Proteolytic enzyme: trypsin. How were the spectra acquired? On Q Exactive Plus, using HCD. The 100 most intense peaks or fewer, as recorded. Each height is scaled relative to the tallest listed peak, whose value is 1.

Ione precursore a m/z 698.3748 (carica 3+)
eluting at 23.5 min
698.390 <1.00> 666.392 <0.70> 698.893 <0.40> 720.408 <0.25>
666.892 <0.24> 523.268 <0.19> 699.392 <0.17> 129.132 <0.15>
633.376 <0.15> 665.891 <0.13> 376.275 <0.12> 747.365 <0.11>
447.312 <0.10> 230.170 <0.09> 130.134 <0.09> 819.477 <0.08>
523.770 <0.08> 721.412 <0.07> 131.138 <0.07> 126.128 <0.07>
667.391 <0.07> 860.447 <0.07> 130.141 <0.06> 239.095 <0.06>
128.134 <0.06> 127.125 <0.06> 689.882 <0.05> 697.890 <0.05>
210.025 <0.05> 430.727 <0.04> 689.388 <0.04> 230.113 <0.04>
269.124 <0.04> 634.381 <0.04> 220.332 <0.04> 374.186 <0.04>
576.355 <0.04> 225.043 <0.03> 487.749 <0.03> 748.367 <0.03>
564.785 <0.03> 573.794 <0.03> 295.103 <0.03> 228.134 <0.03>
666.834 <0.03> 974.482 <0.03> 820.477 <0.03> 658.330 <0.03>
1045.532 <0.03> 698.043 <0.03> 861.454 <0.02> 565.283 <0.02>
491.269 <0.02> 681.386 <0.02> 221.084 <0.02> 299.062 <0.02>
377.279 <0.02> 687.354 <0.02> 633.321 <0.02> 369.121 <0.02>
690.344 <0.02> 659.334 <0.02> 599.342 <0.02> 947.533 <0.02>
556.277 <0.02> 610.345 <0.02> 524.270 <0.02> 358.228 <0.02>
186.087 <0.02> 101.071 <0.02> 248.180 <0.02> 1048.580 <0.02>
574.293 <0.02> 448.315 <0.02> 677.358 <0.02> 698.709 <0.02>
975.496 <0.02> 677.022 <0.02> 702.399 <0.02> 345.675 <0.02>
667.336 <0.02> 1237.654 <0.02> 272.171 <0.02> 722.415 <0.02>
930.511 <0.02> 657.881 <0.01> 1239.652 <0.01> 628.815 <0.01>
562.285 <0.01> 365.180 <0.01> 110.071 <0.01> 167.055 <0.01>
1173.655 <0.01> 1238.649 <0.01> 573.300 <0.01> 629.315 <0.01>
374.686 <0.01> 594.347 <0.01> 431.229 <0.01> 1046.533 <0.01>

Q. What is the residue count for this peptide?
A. Its length is 17 residues.

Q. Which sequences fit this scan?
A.
* [TMT6plex]-M[Oxidation]ANAGGLNATQVSGEAK[TMT6plex] [very strong]

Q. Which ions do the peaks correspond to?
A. 101.07 is imm. Q; 126.13 is reporter ion; 127.13 is reporter ion; 128.13 is reporter ion; 129.13 is reporter ion; 130.13 is reporter ion; 130.14 is reporter ion; 131.14 is reporter ion; 186.09 is internal AGG; 228.13 is internal GGL; 230.17 is cleaved tag; 376.28 is y1; 377.28 is y1 M+1; 447.31 is y2; 448.32 is y2 M+1; 562.29 is b3; 576.36 is y3; 633.32 is b4; 633.38 is y4; 634.38 is y4 M+1; 690.34 is b5; 720.41 is y5; 721.41 is y5 M+1; 722.42 is y5 M+2; 747.37 is b6; 748.37 is b6 M+1; 819.48 is y6; 820.48 is y6 M+1; 860.45 is b7; 861.45 is b7 M+1; 930.51 is y7-17; 947.53 is y7; 1045.53 is b9; 1046.53 is b9 M+1; 1048.58 is y8

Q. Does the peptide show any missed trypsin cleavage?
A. Missed sites: 0.

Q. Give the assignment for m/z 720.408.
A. The peak at m/z 720.408 comes from y5, that is, the last 5 residues (SGEAK), charge 1+.